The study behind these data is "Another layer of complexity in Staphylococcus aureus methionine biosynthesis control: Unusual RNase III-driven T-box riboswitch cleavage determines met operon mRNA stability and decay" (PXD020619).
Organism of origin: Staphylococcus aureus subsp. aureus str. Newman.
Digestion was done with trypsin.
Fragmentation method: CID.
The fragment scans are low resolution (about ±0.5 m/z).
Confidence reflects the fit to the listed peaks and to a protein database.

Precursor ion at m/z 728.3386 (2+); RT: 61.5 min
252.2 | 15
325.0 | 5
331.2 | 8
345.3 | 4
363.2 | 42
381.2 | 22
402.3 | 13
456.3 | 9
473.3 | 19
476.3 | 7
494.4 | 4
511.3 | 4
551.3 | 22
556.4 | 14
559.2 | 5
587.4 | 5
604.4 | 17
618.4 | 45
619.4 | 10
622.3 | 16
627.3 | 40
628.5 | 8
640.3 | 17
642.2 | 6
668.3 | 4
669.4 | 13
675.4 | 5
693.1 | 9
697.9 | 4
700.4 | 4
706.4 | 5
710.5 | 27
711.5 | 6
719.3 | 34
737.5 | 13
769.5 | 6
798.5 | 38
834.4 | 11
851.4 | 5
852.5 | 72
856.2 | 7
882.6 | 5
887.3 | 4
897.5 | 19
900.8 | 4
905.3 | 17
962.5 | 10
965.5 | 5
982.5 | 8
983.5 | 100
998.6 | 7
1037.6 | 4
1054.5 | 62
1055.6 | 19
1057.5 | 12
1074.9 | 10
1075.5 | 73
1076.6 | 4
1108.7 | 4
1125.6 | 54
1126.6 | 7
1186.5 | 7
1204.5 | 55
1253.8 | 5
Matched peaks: 252.2 [y2], 381.2 [y3], 494.4 [y4], 551.3 [y5], 622.3 [y6], 737.5 [y7], 852.5 [y8], 983.5 [y9], 1054.5 [y10], 1125.6 [y11], 1253.8 [y12], 627.3 [y12(2+)], 693.1 [y13(2+)], 331.2 [b3], 402.3 [b4], 473.3 [b5], 834.4 [b8], 905.3 [b9], 962.5 [b10], 1075.5 [b11], 1204.5 [b12], 363.2 [y3-H2O], 476.3 [y4-H2O], 965.5 [y9-H2O], 456.3 [b5-NH3], 587.4 [b6-NH3], 887.3 [b9-H2O], 1057.5 [b11-H2O], 1186.5 [b12-H2O], 604.4 [b6 or y6-H2O], 1055.6 [y10+i], 1076.6 [b11+i], 1126.6 [y11+i]
Sequences that fit:
1. AMQAAMDDAGIEPK[+8.0142] - 0.99
PTMs: a heavy SILAC label on K14; Theoretical neutral mass: 1454.6625 Da; Mass error: +0.1 ppm; Order taken from the database: P13-K14